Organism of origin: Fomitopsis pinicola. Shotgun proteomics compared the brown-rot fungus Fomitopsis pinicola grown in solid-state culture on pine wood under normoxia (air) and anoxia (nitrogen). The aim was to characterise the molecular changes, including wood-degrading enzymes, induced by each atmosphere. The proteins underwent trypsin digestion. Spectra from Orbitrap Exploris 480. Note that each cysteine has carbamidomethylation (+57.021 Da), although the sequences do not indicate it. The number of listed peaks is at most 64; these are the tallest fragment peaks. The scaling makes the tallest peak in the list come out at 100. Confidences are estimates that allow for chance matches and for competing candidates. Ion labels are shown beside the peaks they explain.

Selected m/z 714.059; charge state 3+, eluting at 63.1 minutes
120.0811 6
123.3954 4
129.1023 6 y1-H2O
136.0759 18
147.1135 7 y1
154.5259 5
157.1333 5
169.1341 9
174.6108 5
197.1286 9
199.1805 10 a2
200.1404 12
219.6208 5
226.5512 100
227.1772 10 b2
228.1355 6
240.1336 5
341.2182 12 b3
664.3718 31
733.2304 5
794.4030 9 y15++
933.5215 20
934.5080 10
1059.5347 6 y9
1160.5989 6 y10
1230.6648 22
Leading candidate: LINLVGLAGETNVQGEEQKK (high, 90%)
Chemical formula: C92H158N26O32; Calculated mass: 2139.1535 Da; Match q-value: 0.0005; Observed mass: 2139.155 Da